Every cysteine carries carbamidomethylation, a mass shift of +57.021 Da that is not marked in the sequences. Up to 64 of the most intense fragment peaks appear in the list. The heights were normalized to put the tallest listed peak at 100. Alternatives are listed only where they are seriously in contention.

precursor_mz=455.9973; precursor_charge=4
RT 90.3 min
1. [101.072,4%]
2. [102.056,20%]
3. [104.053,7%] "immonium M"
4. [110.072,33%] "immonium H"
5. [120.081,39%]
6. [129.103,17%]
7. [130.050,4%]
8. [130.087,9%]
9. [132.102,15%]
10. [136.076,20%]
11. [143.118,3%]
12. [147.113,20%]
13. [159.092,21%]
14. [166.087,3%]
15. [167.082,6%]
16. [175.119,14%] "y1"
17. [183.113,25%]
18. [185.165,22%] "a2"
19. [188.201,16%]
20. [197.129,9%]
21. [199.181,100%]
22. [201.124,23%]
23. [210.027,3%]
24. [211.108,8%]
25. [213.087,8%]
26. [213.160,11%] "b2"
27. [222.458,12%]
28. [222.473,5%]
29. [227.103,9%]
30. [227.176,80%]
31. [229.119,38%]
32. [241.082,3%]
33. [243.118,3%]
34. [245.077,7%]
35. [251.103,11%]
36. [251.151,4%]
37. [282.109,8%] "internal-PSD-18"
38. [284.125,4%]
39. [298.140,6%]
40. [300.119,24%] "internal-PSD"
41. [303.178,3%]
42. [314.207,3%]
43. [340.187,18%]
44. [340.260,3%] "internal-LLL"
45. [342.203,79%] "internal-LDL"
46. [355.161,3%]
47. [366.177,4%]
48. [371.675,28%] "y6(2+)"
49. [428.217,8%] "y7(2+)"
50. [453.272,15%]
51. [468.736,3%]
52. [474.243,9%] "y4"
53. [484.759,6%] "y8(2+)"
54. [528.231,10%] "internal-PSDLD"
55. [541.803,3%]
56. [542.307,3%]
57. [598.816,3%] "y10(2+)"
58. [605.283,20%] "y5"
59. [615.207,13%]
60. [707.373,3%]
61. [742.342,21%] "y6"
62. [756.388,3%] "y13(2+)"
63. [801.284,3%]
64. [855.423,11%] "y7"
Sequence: VLPSDLDLLLHMNNAR [confident, 99%]
Mods: none
Mass error: -0.7 ppm
Backbone bonds with an ion: 9 of 15
Source protein: Protein THEM6 (THEM6, Q8WUY1)
Residues: 54-69
Order not shown by the fragments: V1-L2, S4-L6, D7-L8, N13-A15

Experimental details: Taxon: Homo sapiens. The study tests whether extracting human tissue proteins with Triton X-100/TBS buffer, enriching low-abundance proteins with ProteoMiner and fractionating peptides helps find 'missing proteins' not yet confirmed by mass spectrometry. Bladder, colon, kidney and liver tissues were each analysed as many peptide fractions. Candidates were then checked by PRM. Recorded for this sample: material: bladder tissue; method: LC-MS/MS, Q Exactive HF. The peptides result from digestion with trypsin. Fragmented by HCD.